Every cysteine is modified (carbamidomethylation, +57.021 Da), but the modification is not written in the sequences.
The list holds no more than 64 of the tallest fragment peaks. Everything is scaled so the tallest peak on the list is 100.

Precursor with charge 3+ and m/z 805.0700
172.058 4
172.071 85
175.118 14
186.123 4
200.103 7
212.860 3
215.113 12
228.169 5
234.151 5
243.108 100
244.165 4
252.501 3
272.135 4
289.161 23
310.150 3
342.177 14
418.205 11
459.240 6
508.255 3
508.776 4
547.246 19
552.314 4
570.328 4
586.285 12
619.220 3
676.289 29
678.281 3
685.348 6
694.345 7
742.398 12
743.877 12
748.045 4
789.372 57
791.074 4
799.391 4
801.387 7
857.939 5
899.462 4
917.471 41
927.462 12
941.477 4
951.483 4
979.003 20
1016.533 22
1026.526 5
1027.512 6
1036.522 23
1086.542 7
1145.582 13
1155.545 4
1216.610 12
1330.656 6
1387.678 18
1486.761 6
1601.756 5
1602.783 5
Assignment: [Carbamyl]-GAAVDGGKLDVGNAEVKLEEENR (prob. 99%)
Mods: carbamylation on the N-terminus
Elemental formula: C99H165N31O39
Calculated monoisotopic mass: 2412.1881 Da
Precursor mass error: +0.0 ppm
Backbone bonds with an ion: 19 of 22
Protein match: B-cell receptor-associated protein 31 (BCAP31, P51572)
Order taken from the database: G1-A2, G6-K8
Matched peaks:
172.058 4 unassigned
172.071 85 b2
175.118 14 y1
186.123 4 internal-GK
200.103 7 unassigned
212.860 3 unassigned
215.113 12 a3
228.169 5 internal-VK
234.151 5 unassigned
243.108 100 b3
244.165 4 unassigned
252.501 3 unassigned
272.135 4 y2-NH3
289.161 23 y2
310.150 3 unassigned
342.177 14 b4
418.205 11 y3
459.240 6 y7 2+
508.255 3 unassigned
508.776 4 y8 2+
547.246 19 y4
552.314 4 unassigned
570.328 4 unassigned
586.285 12 unassigned
619.220 3 unassigned
676.289 29 y5
678.281 3 unassigned
685.348 6 y12-H2O 2+
694.345 7 y12 2+
742.398 12 unassigned
743.877 12 y13 2+
748.045 4 y21 3+
789.372 57 y6
791.074 4 unassigned
799.391 4 precursor-NH3 3+
801.387 7 y14 2+
857.939 5 y15 2+
899.462 4 y7-H2O
917.471 41 y7
927.462 12 b10
941.477 4 y17-H2O 2+
951.483 4 unassigned
979.003 20 y18 2+
1016.533 22 y8
1026.526 5 b11
1027.512 6 y19-H2O 2+
1036.522 23 y19 2+
1086.542 7 unassigned
1145.582 13 y9
1155.545 4 unassigned
1216.610 12 y10
1330.656 6 y11
1387.678 18 y12
1486.761 6 y13
1601.756 5 y14
1602.783 5 unassigned

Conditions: Sample species: Homo sapiens. The sample: material: lung tissue; clinical group: adjacent non-tumor lung; method: label-free LC-MS/MS, Q Exactive, basic reversed-phase fractionation; fraction: bRPLC fraction 03. The proteins underwent trypsin digestion. Which fragmentation method? HCD.